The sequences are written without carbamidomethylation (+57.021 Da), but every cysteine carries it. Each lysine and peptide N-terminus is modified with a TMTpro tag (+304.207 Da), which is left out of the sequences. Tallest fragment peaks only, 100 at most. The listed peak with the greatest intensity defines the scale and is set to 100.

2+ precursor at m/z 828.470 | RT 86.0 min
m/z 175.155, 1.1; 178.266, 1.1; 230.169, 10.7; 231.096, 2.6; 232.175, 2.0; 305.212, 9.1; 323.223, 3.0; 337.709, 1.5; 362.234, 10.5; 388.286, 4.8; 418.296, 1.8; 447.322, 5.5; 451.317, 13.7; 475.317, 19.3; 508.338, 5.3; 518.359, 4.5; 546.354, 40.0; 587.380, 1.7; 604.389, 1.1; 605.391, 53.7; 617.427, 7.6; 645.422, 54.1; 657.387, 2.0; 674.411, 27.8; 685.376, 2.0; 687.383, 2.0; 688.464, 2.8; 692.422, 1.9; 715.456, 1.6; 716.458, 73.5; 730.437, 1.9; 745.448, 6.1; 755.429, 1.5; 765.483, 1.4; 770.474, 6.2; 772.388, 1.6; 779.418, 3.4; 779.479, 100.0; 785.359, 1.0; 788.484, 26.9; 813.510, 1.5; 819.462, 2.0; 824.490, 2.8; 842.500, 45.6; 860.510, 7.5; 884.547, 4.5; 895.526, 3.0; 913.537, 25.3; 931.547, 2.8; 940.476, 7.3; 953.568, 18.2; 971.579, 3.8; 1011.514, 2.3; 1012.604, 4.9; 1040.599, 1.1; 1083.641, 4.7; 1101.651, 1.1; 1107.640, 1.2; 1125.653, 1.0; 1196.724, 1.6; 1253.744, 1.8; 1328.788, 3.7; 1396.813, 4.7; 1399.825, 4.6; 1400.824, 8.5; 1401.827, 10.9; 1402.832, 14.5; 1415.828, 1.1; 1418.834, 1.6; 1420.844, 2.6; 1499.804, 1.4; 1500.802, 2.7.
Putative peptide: GLAVAPAS(ph)PGK
Probability correct: 99%
Modified residues: phosphorylation on S8
Formula: C59[13C]14H125N14[15N]4O22P
Theoretical neutral mass: 1654.9305 Da
Matched intensity: 77%
Precursor neutral mass: 1654.925 Da
Ions assigned:
451.32: y(1)
508.34: y(2)
605.39: y(3)
772.39: y(4)
940.48: y(6)
1011.51: y(7)
362.23: b(1)
475.32: b(2)
546.35: b(3)
645.42: b(4)
716.46: b(5)
813.51: b(6)
884.55: b(7)
587.38: y(3)-H2O
674.41: y(4)-H3PO4
745.45: y(5)-H3PO4
842.50: y(6)-H3PO4
913.54: y(7)-H3PO4
1012.60: y(8)-H3PO4
1083.64: y(9)-H3PO4
1196.72: y(10)-H3PO4
953.57: b(8)-H3PO4
1107.64: b(10)-H3PO4
447.32: a(2)
518.36: a(3)
617.43: a(4)
688.46: a(5)
779.48: parent-H3PO4++
819.46: parent-H2O++
305.21: tag ion

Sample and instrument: Experimental condition: fraction: 6. The digestion used trypsin. Which fragmentation method? HCD.